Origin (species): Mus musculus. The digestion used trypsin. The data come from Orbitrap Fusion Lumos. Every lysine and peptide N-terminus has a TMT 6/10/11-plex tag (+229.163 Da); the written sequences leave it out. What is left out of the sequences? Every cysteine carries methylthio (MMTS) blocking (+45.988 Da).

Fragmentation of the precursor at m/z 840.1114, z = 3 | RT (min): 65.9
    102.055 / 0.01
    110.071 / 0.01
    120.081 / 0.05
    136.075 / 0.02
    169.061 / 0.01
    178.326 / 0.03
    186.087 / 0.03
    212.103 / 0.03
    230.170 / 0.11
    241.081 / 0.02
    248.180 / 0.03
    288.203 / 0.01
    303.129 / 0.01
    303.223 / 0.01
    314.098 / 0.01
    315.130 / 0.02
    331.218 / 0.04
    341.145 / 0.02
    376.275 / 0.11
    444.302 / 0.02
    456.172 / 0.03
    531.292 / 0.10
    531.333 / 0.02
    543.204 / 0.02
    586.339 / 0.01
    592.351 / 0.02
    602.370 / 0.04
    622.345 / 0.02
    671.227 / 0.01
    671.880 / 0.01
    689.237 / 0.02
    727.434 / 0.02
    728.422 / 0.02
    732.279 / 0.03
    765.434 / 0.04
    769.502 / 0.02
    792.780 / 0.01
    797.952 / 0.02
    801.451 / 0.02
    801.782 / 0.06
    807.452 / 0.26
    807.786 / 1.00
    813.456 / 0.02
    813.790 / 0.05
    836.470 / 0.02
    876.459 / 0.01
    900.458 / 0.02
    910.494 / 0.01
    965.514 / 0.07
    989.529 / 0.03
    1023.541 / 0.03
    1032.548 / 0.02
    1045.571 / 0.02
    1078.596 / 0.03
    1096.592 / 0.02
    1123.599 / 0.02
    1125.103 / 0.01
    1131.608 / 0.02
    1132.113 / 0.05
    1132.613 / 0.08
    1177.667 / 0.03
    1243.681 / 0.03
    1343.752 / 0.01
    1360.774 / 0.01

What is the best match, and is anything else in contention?
TISAYAELVIS(ph)PSERTDK
Confidence: 98%

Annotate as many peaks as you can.
immonium E (102.055), immonium Y (136.075), whole tag (230.170), a1 (303.223), b1 (331.218), y1 (376.275), b2 (444.302), y7++ (531.292), b3 (531.333), y3 (592.351), b4 (602.370), y9-H3PO4++ (622.345), y10-H3PO4++ (671.880), y11-H3PO4++ (728.422), b5 (765.434), precursor-H3PO4+++ (807.452), b6 (836.470), b7 (965.514), y17-H3PO4++ (1045.571), b8 (1078.596), b9 (1177.667), y9-H3PO4 (1243.681)